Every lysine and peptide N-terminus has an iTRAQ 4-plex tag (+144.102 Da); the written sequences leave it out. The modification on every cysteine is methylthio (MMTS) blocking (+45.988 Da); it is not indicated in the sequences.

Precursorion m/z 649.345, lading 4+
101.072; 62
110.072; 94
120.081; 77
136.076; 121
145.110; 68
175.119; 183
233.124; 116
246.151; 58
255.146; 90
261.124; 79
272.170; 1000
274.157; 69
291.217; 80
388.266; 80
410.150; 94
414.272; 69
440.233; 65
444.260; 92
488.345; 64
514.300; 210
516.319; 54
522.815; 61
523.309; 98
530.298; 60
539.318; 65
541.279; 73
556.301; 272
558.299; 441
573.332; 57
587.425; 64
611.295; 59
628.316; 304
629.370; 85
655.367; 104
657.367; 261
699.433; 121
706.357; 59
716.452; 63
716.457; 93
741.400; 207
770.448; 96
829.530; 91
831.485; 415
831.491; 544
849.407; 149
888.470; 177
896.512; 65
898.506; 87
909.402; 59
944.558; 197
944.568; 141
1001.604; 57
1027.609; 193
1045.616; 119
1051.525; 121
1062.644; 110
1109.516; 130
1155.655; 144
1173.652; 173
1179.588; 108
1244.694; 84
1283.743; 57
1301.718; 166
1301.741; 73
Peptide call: KAVEDLTQAGIAPYCLSLDPR - very strong
Calculated mass: 2593.3488 Da | Share of listed intensity explained: 40% | Backbone bonds with an ion: 10 of 20 | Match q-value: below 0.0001 | Protein's organism: Acidithiobacillus ferrooxidans | Neutral mass: 2593.351 Da | Residues whose order the peaks leave open: K1-A2, V3-E4, Q8-G10, I11-A12, P13-Y14, C15-D19
Labelled peaks: 101.072 (imm Q), 136.076 (imm Y), 145.110 (intact tag), 175.119 (y1), 255.146 (y2-NH3), 261.124 (internal-PY), 272.170 (y2), 488.345 (b2), 514.300 (b7-H2O 2+), 523.309 (b7 2+), 699.433 (b4-NH3), 716.457 (b4), 831.485 (b5), 849.407 (y7), 944.568 (b6), 1027.609 (b7-H2O), 1045.616 (b7), 1109.516 (y9), 1155.655 (b8-H2O), 1301.741 (b10)

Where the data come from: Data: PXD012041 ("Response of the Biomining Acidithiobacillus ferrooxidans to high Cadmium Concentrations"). Material from Acidithiobacillus ferrooxidans ATCC 53993 was analysed. Experimental condition: strain: ATCC 53993; material: cells; itraq mix: control (114), adapted to 100 mM CdSO4 (115), 60 min shock in 75 mM CdSO4 (116). Cleavage enzyme: trypsin. Instrument | TripleTOF 5600.